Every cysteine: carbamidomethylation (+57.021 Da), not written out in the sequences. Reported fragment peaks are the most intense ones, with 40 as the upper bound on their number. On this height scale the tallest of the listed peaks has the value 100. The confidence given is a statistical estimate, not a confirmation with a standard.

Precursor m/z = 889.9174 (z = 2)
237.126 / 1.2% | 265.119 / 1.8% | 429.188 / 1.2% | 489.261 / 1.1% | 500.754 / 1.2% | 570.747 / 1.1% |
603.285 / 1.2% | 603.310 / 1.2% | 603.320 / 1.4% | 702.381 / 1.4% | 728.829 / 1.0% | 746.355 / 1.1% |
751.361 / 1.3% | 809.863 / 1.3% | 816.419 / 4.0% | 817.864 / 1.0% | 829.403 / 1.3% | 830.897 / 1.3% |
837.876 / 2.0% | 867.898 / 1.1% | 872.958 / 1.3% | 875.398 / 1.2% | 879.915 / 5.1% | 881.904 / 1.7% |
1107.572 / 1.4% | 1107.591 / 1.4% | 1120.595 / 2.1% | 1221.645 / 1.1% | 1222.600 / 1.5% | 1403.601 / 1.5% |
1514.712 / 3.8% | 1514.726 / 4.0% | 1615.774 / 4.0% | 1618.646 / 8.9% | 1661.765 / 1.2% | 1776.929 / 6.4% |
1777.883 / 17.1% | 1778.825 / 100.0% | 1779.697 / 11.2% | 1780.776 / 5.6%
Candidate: TYYEN[Deamidated]KYNVNNVEK
Chance of being right: 90%
Mods: deamidation on N5 | Formula: C79H115N19O28 | Calculated mass: 1777.8159 Da | Precursor error: +2.4 ppm | Cleavages seen: 7 of 13 | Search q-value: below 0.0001 | From protein: Uncharacterized protein (D1632_04400, A0A3M7LFU8) | Taxon: Chryseobacterium nematophagum | Observed mass: 1777.820 Da | Order not shown by the fragments: T1-Y2, Y3-E4, K6-Y7, N11-K14
Assigned peaks: y4 at 489.261, y5 at 603.310, y6 at 702.381, y7 at 816.419, y9 at 1107.572, y10 at 1222.600, y12 at 1514.712, b2 at 265.119, y10-NH3 2+ at 603.285, a2 at 237.126, precursor at 1778.825

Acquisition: The biological material was derived from Chryseobacterium nematophagum. Sample details: material: culture supernatant (secreted proteins); genotype: wild type; time: overnight culture; extract: TCA precipitation. Digestion was done with trypsin. Data were collected on timsTOF HT.